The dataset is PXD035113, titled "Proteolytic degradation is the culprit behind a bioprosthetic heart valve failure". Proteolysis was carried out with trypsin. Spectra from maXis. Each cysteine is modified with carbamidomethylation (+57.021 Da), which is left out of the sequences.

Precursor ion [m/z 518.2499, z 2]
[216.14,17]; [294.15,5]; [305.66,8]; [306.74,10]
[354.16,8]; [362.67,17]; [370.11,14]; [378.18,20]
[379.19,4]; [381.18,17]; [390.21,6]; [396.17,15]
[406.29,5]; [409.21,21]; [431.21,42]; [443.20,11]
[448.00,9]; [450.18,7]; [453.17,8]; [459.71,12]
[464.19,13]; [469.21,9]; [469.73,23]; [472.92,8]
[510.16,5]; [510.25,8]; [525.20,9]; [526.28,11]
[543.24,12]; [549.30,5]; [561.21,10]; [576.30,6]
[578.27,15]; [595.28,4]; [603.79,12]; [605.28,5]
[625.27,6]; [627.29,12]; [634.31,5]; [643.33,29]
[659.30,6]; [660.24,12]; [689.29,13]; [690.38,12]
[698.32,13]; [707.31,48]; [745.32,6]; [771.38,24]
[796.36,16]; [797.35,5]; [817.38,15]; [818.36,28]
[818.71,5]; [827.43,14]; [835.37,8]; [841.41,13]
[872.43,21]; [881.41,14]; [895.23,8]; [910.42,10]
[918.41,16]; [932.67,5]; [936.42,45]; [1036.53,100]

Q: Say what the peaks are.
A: {"y2 +M(ox)K": 294.15, "y3 +H": 431.21, "y4 +F": 578.27, "y5 +E": 707.31, "y5++": 354.16, "y6 +Q": 835.37, "y7 +T": 936.42, "b5": 605.28, "y6-H2O": 817.38, "y6-NH3": 818.36, "y7-H2O": 918.41, "y7-H2O++": 459.71, "b6-H2O++": 362.67, "internal EFHM(ox)": 561.21}

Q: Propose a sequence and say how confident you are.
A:
* VTQEFHM(ox)K | 0.99

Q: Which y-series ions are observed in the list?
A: y2, y3, y4, y5, y6 and y7.

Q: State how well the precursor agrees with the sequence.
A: Expected m/z 518.2500; deviation -0.3 ppm.